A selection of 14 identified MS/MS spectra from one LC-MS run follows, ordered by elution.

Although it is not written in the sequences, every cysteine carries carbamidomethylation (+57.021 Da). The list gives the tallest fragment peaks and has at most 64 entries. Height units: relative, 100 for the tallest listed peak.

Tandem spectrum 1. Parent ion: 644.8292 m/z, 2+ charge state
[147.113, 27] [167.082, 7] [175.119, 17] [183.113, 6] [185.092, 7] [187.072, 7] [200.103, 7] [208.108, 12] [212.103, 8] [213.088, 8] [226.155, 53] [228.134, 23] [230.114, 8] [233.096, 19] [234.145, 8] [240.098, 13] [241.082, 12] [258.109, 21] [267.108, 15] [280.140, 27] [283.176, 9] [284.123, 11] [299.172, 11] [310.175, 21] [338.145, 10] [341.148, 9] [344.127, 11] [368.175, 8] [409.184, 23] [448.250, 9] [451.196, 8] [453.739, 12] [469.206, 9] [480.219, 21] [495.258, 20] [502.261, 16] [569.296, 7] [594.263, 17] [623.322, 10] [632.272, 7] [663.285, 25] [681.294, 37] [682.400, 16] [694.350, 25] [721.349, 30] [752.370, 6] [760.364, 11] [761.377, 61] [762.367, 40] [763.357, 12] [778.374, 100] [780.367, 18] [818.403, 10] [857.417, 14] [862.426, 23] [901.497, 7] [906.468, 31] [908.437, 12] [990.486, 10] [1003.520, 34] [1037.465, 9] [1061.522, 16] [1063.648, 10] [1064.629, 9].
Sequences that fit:
1. GDLPKGPEGGAYK (prob. 0.99)
Assigned peaks: y8 (778.37); y10 (1003.52); y9 (906.47); y7 (721.35); y1 (147.11); y2 (310.18); y5 (495.26); y10^2+ (502.26); y9^2+ (453.74); b10 (908.44); y8-18 (760.36); int(GPE) (284.12); int(PKG) (283.18); int(GPEG) (341.15)

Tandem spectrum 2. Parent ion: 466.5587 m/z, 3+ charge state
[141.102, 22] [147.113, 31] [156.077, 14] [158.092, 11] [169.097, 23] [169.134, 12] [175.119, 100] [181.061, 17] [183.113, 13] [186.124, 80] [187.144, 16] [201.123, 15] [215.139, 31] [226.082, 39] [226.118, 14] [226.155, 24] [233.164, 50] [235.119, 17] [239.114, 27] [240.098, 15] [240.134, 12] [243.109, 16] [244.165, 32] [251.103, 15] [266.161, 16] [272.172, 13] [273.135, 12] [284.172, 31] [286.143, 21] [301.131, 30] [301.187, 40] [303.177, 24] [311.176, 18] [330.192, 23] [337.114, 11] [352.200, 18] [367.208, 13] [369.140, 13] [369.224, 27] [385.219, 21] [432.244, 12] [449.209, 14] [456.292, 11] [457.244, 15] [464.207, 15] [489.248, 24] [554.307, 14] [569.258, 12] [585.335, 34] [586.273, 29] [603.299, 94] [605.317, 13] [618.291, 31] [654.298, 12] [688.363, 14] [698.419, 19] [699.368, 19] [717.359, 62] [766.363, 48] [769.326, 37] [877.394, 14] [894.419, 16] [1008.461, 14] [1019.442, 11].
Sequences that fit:
1. RGPPMDDYPPPR (prob. 0.90)
Assigned peaks: y1 (175.12); b7 (769.33); y3 (369.22); y3-17 (352.20); y2 (272.17); b6 (654.30); y1-17 (158.09)

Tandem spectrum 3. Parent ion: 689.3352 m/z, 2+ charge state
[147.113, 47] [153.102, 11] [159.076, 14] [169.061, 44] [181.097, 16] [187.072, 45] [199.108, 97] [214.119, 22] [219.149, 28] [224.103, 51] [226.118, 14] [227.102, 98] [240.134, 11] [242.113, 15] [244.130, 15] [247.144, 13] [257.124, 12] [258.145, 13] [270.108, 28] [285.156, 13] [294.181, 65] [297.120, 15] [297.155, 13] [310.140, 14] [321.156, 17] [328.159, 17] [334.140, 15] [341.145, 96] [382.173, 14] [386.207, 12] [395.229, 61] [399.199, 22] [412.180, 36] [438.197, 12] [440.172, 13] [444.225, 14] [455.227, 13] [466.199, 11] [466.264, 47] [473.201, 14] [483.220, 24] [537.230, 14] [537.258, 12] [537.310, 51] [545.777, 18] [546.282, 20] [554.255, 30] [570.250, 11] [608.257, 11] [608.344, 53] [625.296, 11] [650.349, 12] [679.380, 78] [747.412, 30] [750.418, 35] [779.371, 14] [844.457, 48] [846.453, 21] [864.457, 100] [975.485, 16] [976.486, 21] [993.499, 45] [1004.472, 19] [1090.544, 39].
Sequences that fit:
1. EGTPENAAAAATFK (prob. 0.99)
Assigned peaks: y9 (864.46); int(PE) (227.10); int(TP) (199.11); int(PEN) (341.15); y7 (679.38); y2 (294.18); y3 (395.23); y6 (608.34); y5 (537.31); y4 (466.26); y1 (147.11); b2 (187.07); y10 (993.50); b2-18 (169.06); y11 (1090.54); int(PENA) (412.18); y8 (750.42); int(PENAAA) (554.26); b3-18 (270.11); int(PENAA) (483.22); int(AAA) (214.12); y9-18 (846.45); y10-17 (976.49); y11^2+ M+1 (546.28); y11^2+ (545.78); int(NAAA) (328.16); y10-18 (975.49); int(TP-18) (181.10); int(AAT) (244.13); int(AAT-18) (226.12); a2 (159.08); int(AAAA) (285.16); int(NAA) (257.12); y11-17^2+ (537.26)

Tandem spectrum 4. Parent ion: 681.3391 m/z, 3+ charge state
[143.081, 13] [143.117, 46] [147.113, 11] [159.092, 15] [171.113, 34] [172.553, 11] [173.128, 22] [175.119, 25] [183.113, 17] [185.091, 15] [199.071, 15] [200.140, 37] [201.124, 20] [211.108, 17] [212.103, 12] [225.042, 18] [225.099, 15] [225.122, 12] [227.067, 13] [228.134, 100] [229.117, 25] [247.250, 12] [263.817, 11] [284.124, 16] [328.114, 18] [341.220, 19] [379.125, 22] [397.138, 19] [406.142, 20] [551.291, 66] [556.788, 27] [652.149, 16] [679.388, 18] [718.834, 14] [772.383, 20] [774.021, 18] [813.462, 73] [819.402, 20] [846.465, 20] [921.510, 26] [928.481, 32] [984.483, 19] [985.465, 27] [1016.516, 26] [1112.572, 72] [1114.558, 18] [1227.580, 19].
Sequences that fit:
1. GLVEDTSIDPSDGPDQIRK (prob. 0.90)
Assigned peaks: y7 (813.46); y10 (1112.57); a2 (143.12); y3-17^2+ (200.14); b2 (171.11); y8 (928.48); y10^2+ (556.79); y11 (1227.58); y18-17^2+ (984.48); y1 (147.11)

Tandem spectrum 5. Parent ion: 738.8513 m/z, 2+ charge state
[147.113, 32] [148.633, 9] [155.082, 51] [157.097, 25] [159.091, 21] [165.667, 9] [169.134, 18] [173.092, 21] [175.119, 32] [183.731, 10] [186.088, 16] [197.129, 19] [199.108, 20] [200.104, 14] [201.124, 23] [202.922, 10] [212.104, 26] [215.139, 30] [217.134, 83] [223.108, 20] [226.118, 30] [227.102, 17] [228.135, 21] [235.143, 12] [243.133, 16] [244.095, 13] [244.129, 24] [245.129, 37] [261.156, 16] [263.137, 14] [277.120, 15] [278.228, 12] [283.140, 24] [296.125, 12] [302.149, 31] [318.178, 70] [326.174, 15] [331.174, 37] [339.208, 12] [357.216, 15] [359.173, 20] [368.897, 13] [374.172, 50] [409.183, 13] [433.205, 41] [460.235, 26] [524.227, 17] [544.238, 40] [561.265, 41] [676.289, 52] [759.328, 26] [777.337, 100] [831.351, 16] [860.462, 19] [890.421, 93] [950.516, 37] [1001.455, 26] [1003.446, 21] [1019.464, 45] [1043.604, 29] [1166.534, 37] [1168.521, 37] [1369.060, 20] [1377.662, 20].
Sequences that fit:
1. VGGPFELTDQDGNK (prob. 0.99)
Assigned peaks: y7 (777.34); y8 (890.42); y3 (318.18); y6 (676.29); int(PFE) (374.17); y9 (1019.46); y5 (561.27); y4 (433.21); y5-17 (544.24); y10 (1166.53); y1 (147.11); int(GPF) (302.15); y7-18 (759.33); y9-18 (1001.46); int(GGP) (212.10); b2 (157.10); y2-17 (244.13); int(GGPF) (359.17); y2 (261.16)

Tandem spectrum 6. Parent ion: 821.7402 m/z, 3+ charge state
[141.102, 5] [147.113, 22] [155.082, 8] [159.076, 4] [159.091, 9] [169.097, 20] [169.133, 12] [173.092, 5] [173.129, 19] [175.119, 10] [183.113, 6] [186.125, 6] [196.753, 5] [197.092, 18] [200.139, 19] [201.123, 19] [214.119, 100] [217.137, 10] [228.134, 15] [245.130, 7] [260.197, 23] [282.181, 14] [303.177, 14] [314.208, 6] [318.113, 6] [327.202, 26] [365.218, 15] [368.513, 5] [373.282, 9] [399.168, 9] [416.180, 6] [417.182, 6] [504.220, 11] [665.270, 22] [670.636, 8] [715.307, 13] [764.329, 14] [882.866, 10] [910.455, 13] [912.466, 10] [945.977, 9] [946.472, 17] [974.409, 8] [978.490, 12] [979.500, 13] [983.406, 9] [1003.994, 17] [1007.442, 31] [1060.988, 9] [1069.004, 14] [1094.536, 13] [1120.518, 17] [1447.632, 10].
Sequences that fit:
1. VNLMDASGAERKDEDDTATAILK (prob. 0.90)
Assigned peaks: b2 (214.12); b3 (327.20); y2 (260.20); y1 (147.11); b2-17 (197.09); y18^2+ M+1 (946.47); y20^2+ (1069.00); y17^2+ (910.46); y18^2+ (945.98); y3 (373.28); a2 (186.13); int(MDA) (318.11)

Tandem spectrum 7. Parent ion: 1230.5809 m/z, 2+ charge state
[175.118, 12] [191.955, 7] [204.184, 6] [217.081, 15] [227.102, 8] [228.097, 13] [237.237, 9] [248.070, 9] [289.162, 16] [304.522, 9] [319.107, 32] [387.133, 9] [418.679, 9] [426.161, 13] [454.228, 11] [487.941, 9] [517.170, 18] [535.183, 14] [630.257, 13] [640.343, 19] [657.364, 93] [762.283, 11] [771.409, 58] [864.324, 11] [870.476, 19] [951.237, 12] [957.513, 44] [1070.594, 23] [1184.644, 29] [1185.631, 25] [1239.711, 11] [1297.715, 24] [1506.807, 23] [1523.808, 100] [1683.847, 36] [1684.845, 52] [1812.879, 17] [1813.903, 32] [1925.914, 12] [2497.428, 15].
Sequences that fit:
1. SESCALECPELNLSVNPGTLGGR (prob. 0.99)
Assigned peaks: y15 (1523.81); y7 (657.36); y8 (771.41); y16 M+1 (1684.85); y10 (957.51); y16 (1683.85); int(SCA) (319.11); y12 (1184.64); y13 (1297.72); y15-17 (1506.81); y11 (1070.59); y9 (870.48); y7-17 (640.34); b5-18 (517.17); y17 (1812.88); y3 (289.16); b2 (217.08); b5 (535.18); b6-18 (630.26); y1 (175.12); int(PELN) (454.23); int(SC) (248.07); int(ECP) (387.13); int(PE) (227.10)

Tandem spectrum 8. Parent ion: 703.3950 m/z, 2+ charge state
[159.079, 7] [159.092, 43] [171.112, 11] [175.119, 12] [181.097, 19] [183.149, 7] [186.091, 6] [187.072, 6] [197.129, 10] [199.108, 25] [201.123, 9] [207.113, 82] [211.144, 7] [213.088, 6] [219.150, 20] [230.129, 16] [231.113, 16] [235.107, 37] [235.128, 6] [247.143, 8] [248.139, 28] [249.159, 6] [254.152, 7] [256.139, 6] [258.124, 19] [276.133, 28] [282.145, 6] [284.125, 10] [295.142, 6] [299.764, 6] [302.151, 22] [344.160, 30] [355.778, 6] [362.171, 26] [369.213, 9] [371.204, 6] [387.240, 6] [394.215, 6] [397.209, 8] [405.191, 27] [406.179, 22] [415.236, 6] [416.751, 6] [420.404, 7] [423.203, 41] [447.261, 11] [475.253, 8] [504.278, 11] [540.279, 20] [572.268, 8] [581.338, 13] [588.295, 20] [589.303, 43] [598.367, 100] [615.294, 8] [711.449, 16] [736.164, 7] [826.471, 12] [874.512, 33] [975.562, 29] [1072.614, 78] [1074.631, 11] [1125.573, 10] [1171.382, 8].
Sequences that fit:
1. SFVPTYIPIVNR (prob. 0.99)
Assigned peaks: y5 (598.37); a2 (207.11); y9 (1072.61); b2 (235.11); y7 (874.51); int(PTY-18) (344.16); y8 (975.56); int(PTY) (362.17); y6 (711.45); y5-17 (581.34); y1 (175.12); int(PTYI) (475.25); y3-17 (371.20)

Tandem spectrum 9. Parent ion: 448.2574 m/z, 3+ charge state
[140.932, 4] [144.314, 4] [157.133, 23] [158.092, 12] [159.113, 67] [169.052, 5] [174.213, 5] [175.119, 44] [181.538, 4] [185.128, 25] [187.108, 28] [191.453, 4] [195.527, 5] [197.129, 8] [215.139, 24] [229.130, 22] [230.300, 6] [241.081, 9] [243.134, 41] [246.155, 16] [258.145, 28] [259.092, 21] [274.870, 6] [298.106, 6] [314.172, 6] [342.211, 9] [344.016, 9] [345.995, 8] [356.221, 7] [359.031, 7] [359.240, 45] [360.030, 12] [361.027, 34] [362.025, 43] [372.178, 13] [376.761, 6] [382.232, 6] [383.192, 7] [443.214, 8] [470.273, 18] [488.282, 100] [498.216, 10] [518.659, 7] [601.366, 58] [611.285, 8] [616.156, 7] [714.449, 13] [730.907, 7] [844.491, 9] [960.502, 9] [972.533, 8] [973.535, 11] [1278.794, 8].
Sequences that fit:
1. SVALEEIIEIAR (prob. 0.99)
Assigned peaks: y4 (488.28); a2 (159.11); y5 (601.37); y3 (359.24); y1 (175.12); int(LE) (243.13); b2 (187.11); b3 (258.15); int(AL) (185.13); int(LE-28) (215.14); int(AL-28) (157.13); y2-17 (229.13); int(EE) (259.09); y4-18 (470.27); y2 (246.16); int(LEE) (372.18); y6 (714.45); y1-17 (158.09); int(EE-18) (241.08); y3-17 (342.21); y8 (972.53); int(ALEE) (443.21); int(ALE) (314.17)

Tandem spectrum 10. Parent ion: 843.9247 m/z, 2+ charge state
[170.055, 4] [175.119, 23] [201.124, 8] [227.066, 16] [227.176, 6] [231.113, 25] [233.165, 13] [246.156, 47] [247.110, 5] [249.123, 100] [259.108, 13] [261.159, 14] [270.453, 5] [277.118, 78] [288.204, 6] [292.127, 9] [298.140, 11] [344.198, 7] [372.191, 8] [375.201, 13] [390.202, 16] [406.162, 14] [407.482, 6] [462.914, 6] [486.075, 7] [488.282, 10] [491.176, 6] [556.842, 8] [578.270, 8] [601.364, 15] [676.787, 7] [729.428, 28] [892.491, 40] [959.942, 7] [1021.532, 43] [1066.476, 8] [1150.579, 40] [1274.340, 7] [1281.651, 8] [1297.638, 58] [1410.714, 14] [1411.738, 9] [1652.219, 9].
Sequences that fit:
1. EFIFEEYQILEAR (prob. 0.99)
Assigned peaks: a2 (249.12); b2 (277.12); y10 (1297.64); y2 (246.16); y8 (1021.53); y9 (1150.58); y7 (892.49); y6 (729.43); y1 (175.12); b3 (390.20); y5 (601.36); int(FI) (261.16); y11 (1410.71); int(FEE) (406.16); b2-18 (259.11); y3 (375.20); int(FI-28) (233.17); y4 (488.28); int(YQ) (292.13); b3-18 (372.19); int(IL) (227.18)

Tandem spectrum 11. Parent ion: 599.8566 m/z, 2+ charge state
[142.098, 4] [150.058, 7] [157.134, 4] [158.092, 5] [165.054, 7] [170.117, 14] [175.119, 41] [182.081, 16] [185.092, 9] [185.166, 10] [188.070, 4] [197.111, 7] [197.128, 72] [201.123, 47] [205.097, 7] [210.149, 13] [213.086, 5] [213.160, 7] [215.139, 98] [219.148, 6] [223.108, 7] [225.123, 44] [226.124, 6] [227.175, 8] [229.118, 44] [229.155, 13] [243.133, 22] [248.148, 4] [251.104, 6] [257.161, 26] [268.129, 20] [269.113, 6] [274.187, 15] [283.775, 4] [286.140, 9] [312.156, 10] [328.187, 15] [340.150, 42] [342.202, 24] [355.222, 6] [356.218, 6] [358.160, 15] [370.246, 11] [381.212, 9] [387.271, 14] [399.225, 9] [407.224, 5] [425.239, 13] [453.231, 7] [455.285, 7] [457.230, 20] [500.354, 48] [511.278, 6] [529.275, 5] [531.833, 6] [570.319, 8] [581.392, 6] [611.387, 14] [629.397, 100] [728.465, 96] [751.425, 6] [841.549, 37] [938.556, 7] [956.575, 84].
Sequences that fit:
1. EIDLVELIVR (prob. 0.99)
Assigned peaks: y5 (629.40); a2 (215.14); y6 (728.47); y8 (956.58); y4 (500.35); int(ID-28) (201.12); int(ID) (229.12); b2-18 (225.12); b3-18 (340.15); y1 (175.12); y7 (841.55); y2-17 (257.16); int(IDL) (342.20); b2 (243.13); int(DLVE) (457.23); b3 (358.16); y2 (274.19); int(DLV) (328.19); y5-18 (611.39); y3 (387.27); y3-17 (370.25); int(LV-28) (185.17); int(LI) (227.18); int(LV) (213.16); b4-18 (453.23); int(LVEL) (455.29); int(ELI) (356.22); y1-17 (158.09)

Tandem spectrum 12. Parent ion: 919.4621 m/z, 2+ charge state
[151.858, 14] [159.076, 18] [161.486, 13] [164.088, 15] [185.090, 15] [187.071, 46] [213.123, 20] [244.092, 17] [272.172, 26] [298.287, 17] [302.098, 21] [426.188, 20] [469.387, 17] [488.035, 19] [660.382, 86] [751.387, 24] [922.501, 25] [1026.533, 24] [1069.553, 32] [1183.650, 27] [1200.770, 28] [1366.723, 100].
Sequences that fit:
1. ADGEVPSLFFDGFAIPR (prob. 0.90)
Assigned peaks: y12 (1366.72); y6 (660.38); b2 (187.07); y9 (1069.55); y2 (272.17); int(DGE) (302.10); a2 (159.08); b3 (244.09)

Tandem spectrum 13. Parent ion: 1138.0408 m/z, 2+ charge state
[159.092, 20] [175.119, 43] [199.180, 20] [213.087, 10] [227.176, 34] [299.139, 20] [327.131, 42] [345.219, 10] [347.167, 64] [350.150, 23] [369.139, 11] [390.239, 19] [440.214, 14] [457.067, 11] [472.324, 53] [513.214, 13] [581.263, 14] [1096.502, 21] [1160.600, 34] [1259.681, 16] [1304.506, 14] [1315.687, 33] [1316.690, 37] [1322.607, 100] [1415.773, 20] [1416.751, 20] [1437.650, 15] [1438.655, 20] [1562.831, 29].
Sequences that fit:
1. LIYYWVDPESGFVMLDGDR (prob. 0.90)
Assigned peaks: y12 (1322.61); y3 (347.17); y1 (175.12); b2 (227.18); int(YW) (350.15); y10 (1096.50); a2 (199.18); immonium W (159.09); b3 (390.24); int(YYW) (513.21); int(DP) (213.09)

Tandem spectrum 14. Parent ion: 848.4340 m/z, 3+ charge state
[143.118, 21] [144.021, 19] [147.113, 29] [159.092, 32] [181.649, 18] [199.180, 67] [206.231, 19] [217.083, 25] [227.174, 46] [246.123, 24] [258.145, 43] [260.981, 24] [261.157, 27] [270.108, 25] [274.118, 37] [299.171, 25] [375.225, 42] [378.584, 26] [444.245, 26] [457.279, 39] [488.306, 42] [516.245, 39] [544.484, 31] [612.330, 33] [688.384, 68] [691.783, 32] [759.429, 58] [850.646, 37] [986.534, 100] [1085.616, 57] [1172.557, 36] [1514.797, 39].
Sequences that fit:
1. LLSWEIEDNAASEVGGLAAELVEK (prob. 0.90)
Assigned peaks: y10 (986.53); y6 (688.38); a2 (199.18); y7 (759.43); y11 (1085.62); b2 (227.17); y2-18 (258.15); y4 (488.31); y3 (375.23); int(LSWE) (516.25); int(SW) (274.12); immonium W (159.09); y1 (147.11); int(SE) (217.08); int(GGLA) (299.17); int(SW-28) (246.12)

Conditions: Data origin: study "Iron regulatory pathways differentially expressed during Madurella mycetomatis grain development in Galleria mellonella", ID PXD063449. The sample material stems from Madurella mycetomatis. Sample conditions: strain: MM55; material: mycelia; treatment: iron limitation; time: 7 days; medium: iron-deplete yeast nitrogen base with glucose and glutamine, pH 6.5; extract: SDS lysate, FASP tryptic digest. Digestion: trypsin. Fragmentation: HCD; instrument: Q Exactive.